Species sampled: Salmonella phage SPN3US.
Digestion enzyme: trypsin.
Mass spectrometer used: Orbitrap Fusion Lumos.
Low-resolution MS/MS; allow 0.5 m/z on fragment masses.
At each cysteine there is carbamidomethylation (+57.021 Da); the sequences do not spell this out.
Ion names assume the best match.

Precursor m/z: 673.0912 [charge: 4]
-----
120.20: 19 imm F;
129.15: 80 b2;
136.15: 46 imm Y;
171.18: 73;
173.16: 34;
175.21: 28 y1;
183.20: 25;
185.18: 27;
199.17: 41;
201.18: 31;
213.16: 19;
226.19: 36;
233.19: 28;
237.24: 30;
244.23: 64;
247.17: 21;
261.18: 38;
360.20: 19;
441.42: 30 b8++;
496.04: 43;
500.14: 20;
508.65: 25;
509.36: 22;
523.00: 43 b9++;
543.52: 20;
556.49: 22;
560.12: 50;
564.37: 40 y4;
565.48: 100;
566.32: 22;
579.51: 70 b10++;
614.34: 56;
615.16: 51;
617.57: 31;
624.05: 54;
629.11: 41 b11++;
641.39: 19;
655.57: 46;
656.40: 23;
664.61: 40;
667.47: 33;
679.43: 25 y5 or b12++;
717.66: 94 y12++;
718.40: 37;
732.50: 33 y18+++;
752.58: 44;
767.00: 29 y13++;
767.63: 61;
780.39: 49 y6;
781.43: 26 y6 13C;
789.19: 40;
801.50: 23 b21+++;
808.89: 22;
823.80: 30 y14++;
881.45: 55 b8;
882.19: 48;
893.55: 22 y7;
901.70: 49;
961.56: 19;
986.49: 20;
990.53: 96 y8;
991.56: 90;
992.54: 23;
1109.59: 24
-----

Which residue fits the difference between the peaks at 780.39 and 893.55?
Gap: 113.16 | Match: leucine or isoleucine (L/I) | Residue mass: 113.08

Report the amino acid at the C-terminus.
Arginine, symbol R.

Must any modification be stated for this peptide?
None to report.

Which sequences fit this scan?
AGNDHEKEYLVTVDKPITDEFIR (very strong, 99%)

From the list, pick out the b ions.
b2, b8, b9, b10, b11 and b21.

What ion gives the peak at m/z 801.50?
m/z 801.50 is assigned as b21+++, that is, the first 21 residues (AGNDHEKEYLVTVDKPITDEF), charge 3+.

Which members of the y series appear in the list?
y1, y4, y6, y7, y8, y12, y13, y14 and y18.

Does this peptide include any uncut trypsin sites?
Yes: after K7 (1 in all).